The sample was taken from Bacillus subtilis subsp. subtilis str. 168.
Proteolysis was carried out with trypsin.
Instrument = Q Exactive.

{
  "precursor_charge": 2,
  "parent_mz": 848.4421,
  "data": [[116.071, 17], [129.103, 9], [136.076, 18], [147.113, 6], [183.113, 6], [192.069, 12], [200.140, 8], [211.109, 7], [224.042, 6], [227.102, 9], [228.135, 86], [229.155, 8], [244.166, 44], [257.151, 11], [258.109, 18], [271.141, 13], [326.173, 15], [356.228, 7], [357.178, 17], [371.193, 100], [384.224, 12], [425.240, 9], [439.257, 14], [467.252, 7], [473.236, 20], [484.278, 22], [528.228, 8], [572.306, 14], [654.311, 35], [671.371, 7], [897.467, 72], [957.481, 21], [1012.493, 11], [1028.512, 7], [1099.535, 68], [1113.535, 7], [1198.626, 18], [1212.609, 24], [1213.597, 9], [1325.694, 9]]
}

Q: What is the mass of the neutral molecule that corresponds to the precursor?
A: Mass (neutral) 1694.870 Da, computed as (m/z − 1.00728) × 2.

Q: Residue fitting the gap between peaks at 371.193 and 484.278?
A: The gap amounts to 113.085; the matching residue is leucine or isoleucine (L/I) at residue mass 113.084.

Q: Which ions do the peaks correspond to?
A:
371.193 → b3
228.135 → b2
897.467 → y8
1099.535 → y10
244.166 → y2
654.311 → internal-PEVVND
1212.609 → y11
484.278 → b4
473.236 → y4
258.109 → internal-NE[+14.0157]
326.173 → internal-PEV
572.306 → y5
257.151 → internal-E[+14.0157]L
1012.493 → y9
425.240 → internal-PEVV
129.103 → y1-H2O
227.102 → internal-PE
1325.694 → y12
229.155 → internal-E[+14.0157]L-CO
200.140 → a2
671.371 → y6
467.252 → b4-NH3
211.109 → b2-NH3
147.113 → y1

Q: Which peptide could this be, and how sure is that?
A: LNE[+14.0157]LLSDPEVVNDPK
Confidence: 0.90

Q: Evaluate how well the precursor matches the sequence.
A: The calculated m/z is 848.4436, so the error is -1.8 ppm.

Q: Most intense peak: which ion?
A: At m/z 371.193 the ion is b3, which denotes the first 3 residues (LNE), charge 1+.